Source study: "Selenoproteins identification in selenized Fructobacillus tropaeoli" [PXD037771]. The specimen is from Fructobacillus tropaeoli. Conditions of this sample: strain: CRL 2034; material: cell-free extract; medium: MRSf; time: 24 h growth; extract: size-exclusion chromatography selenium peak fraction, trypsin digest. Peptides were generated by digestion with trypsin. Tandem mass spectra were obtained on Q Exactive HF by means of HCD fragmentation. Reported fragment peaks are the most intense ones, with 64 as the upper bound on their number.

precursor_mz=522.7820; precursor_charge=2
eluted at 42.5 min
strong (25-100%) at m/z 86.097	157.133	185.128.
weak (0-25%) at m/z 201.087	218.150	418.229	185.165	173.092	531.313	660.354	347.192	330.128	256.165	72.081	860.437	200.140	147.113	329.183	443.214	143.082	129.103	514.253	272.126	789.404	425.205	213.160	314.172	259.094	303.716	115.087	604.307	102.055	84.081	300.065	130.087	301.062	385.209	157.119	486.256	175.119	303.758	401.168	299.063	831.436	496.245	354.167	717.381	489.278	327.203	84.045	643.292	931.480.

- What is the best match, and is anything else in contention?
  LAAEELAEAK (prob. 0.99)

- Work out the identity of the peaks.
    86.097 Imm-L/I
  157.133 a2
  185.128 b2
  201.087 internal AE
  218.150 y2
  418.229 y4
  173.092 internal AE-CO
  531.313 y5
  660.354 y6
  347.192 y3
  330.128 internal AEE
  256.165 b3
  860.437 y8
  200.140 y2-H2O
  147.113 y1
  329.183 y3-H2O
  443.214 internal AEEL
  143.082 internal AA
  129.103 y1-H2O
  514.253 b5
  272.126 internal AAE
  789.404 y7
  314.172 internal ELA
  259.094 internal EE
  115.087 internal AA-CO
  102.055 Imm-E
  84.081 Imm-K-NH3
  130.087 y1-NH3
  385.209 b4
  486.256 a5
  401.168 internal AAEE
  496.245 b5-H2O
  84.045 Imm-E-H2O
  931.480 y9